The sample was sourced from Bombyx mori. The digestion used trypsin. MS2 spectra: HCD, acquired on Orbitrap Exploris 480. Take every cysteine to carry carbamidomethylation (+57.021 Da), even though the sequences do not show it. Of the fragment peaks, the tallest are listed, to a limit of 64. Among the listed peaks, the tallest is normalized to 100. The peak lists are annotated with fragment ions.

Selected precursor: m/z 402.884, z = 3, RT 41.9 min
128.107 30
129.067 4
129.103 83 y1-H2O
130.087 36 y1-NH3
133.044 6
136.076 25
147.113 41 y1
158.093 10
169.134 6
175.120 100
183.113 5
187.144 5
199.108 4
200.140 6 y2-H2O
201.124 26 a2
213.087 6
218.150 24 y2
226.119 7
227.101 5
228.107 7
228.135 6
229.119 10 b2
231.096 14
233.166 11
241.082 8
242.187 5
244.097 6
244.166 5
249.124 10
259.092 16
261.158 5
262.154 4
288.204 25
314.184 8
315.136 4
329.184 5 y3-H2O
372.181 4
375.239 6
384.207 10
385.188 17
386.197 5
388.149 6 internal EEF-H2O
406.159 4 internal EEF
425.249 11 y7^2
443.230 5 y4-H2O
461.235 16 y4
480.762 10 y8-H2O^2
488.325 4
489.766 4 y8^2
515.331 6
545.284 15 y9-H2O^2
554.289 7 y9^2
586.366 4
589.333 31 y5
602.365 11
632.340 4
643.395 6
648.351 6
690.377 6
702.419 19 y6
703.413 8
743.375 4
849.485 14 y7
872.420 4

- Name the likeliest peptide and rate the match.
  1) VEEFLKNEAK (very strong, 99%)

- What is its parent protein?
  6-phosphogluconate dehydrogenase, decarboxylating (733113, Q1HPX8), residues 41 to 50.

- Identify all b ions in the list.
  b2.

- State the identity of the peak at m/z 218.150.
  At m/z 218.150 the ion is y2, which denotes the last 2 residues (AK), charge 1+.

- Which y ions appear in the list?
  y1, y2, y4, y5, y6, y7, y8 and y9.